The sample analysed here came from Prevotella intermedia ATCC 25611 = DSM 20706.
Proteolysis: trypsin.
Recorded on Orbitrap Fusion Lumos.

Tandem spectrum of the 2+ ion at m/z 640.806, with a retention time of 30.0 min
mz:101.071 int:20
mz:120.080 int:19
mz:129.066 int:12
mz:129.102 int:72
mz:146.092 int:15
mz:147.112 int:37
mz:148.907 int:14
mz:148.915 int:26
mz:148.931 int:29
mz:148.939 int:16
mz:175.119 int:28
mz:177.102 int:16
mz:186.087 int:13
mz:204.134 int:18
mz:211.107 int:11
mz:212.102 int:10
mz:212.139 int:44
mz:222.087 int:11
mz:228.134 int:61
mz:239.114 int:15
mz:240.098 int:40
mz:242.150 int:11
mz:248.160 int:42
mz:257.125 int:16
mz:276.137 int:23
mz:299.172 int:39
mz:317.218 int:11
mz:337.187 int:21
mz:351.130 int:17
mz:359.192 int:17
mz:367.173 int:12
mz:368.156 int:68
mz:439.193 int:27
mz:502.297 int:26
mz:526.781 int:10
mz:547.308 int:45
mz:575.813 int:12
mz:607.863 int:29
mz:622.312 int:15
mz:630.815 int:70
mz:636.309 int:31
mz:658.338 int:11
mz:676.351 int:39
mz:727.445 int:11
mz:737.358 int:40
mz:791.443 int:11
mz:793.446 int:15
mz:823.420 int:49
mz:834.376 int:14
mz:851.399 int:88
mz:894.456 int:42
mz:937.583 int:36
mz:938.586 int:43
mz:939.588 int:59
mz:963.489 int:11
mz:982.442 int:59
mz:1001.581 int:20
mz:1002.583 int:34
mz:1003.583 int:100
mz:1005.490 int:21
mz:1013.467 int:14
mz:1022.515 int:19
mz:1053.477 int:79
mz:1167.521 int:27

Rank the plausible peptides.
{"INAMNTGQFER": 0.99}

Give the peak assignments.
* 101.071 = Q immonium
* 120.080 = F immonium
* 175.119 = y1
* 211.107 = b2-NH3
* 228.134 = b2
* 299.172 = b3
* 636.309 = y5
* 737.358 = y6
* 834.376 = y7-NH3
* 851.399 = y7
* 982.442 = y8
* 1053.477 = y9
* 1167.521 = y10
Likely co-fragmented peptide: QQQAFEGLETK (2+), giving y1 147.112, y2 248.160, b2 257.125, y5 547.308, y6 676.351, y7 823.420, y8 894.456, y9 1022.515